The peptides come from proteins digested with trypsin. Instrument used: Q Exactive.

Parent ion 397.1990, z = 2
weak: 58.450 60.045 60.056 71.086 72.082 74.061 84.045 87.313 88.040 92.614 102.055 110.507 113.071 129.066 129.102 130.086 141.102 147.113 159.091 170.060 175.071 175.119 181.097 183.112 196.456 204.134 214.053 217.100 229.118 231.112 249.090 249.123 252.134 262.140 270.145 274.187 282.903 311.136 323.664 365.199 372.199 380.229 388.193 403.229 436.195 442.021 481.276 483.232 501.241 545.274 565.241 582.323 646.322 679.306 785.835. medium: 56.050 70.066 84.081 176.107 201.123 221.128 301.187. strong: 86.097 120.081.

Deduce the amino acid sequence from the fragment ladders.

Neutral mass 792.383 Da (precursor m/z 397.1990, 2+).

y series, read from the C-terminus, beginning at water plus a proton (19.018):
y1 147.113: +128.095 = K
y2 204.134: +57.021 = G
y3 301.187: +97.053 = P
y5 545.274: +244.087 = a gap that fits D + E, or M(+15.99) + P (order open)
y6 646.322: +101.048 = T
How far from the last y ion to MH+? 147.07 = F

Putting the steps together: FT(244.087 Da)PGK. This is not a full sequence.

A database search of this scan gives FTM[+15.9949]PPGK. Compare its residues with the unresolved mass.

- M[+15.9949]P: calculated 244.088, observed 244.087
Peptide mass: 792.384 Da (calculated).

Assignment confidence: 99%
Peaks accounted for:
y1	147.113
y2	204.134
y3	301.187
y5	545.274
y6	646.322
y6(2+)	323.664
b2	249.123
y1-H2O	129.102
y1-NH3	130.086
y4-H2O	380.229
y5-CH4SO	481.276
y6-CH4SO	582.323
b2-H2O	231.112
a2	221.128
parent-CH4SO(2+)	365.199
parent-H2O(2+)	388.193
internal-PPG	252.134
immonium P	70.066
immonium T	74.061
immonium K-NH3	84.081
immonium F	120.081